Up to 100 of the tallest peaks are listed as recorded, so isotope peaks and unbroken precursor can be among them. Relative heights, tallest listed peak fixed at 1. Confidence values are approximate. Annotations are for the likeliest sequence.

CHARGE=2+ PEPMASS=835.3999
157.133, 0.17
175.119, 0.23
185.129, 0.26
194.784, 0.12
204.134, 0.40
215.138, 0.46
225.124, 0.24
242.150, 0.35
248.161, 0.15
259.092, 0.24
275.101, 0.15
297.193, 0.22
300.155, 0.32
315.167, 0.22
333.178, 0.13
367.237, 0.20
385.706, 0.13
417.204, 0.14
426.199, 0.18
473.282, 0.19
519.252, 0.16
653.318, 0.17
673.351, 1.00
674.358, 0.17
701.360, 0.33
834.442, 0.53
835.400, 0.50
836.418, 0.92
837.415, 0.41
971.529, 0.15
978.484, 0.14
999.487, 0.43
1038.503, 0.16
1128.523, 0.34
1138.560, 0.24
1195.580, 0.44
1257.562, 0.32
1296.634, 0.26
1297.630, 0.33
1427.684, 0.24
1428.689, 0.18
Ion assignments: a2 (215.138), b2-H2O (225.124), y2 (248.161), b3 (300.155), internal NVT (315.167), internal PDNV (426.199), b6-H2O (653.318), y6 (673.351), y6 isotope (674.358), p++ (835.400), y8 (999.487), y9 (1128.523), y10 (1257.562), y12 (1427.684), y12 isotope (1428.689)
Sequence: ELGLEEYYPDNVTK (high)
Modified residues: none
Formula: C75H112N16O27
Calculated mass: 1668.7883 Da
Error: -1.8 ppm
Bond coverage: 7 of 13
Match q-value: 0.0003
Source protein: Phosphoglycolate phosphatase (gph, O67359)
Neutral mass: 1668.785 Da
Residues whose order the peaks leave open: E1-L2, P9-V12, T13-K14

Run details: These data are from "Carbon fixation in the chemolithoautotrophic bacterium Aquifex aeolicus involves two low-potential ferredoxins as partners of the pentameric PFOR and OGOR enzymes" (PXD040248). Sampled organism(s): Aquifex aeolicus. Protein cleavage by trypsin. The peptide ions were fragmented by HCD; the mass spectrometer was Q Exactive.